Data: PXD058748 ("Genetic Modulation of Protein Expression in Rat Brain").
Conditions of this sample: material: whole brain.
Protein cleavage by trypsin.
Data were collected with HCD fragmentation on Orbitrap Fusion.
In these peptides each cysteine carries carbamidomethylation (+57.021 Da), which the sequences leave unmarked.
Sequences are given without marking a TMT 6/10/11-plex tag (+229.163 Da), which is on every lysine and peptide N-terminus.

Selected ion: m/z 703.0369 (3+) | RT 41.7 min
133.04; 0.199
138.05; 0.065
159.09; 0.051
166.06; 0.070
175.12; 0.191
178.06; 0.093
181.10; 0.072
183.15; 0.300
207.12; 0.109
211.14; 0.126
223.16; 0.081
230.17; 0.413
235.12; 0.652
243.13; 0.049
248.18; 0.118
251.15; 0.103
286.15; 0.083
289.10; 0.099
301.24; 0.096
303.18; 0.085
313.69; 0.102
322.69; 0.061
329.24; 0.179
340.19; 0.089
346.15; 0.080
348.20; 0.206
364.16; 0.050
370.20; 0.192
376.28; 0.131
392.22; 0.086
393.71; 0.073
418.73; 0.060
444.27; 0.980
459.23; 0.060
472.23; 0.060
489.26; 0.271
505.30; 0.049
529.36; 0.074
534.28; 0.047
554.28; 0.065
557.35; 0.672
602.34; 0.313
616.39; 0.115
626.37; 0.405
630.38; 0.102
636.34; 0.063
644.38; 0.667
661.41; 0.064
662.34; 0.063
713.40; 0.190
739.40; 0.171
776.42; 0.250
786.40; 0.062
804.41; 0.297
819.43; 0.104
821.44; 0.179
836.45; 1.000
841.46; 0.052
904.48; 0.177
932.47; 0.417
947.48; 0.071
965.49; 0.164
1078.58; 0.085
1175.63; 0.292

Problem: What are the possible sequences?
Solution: VDLSCQPLEPHLWQR
Certainty: very high
Alternatives: none

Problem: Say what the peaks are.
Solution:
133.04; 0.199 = imm(C(cam))
138.05; 0.065 = unknown
159.09; 0.051 = imm(W)
166.06; 0.070 = unknown
175.12; 0.191 = y1
178.06; 0.093 = unknown
181.10; 0.072 = unknown
183.15; 0.300 = internal PL-CO
207.12; 0.109 = internal PH-CO
211.14; 0.126 = internal PL
223.16; 0.081 = internal HL-CO
230.17; 0.413 = intact tag
235.12; 0.652 = internal PH
243.13; 0.049 = internal LE
248.18; 0.118 = unknown
251.15; 0.103 = internal HL
286.15; 0.083 = y2-NH3
289.10; 0.099 = internal CQ
301.24; 0.096 = a1
303.18; 0.085 = y2
313.69; 0.102 = unknown
322.69; 0.061 = unknown
329.24; 0.179 = b1
340.19; 0.089 = internal PLE
346.15; 0.080 = internal EPH-H2O
348.20; 0.206 = internal PHL
364.16; 0.050 = internal EPH
370.20; 0.192 = y5++
376.28; 0.131 = unknown
392.22; 0.086 = unknown
393.71; 0.073 = unknown
418.73; 0.060 = y6++
444.27; 0.980 = b2
459.23; 0.060 = unknown
472.23; 0.060 = y3-NH3
489.26; 0.271 = y3
505.30; 0.049 = unknown
529.36; 0.074 = a3
534.28; 0.047 = internal PHLW
554.28; 0.065 = unknown
557.35; 0.672 = b3
602.34; 0.313 = y4
616.39; 0.115 = a4
626.37; 0.405 = b4-H2O
630.38; 0.102 = unknown
636.34; 0.063 = unknown
644.38; 0.667 = b4
661.41; 0.064 = unknown
662.34; 0.063 = internal PHLWQ
713.40; 0.190 = unknown
739.40; 0.171 = y5
776.42; 0.250 = a5
786.40; 0.062 = b5-H2O
804.41; 0.297 = b5
819.43; 0.104 = y6-NH3
821.44; 0.179 = unknown
836.45; 1.000 = y6
841.46; 0.052 = unknown
904.48; 0.177 = a6
932.47; 0.417 = b6
947.48; 0.071 = y7-H2O
965.49; 0.164 = y7
1078.58; 0.085 = y8
1175.63; 0.292 = y9

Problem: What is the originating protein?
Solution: Sterile alpha motif domain containing 9 like (Samd9l, A0A8I6AKY8), residues 495 to 509.

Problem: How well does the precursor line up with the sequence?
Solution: Calculation gives m/z 703.0367, hence an error of +0.3 ppm.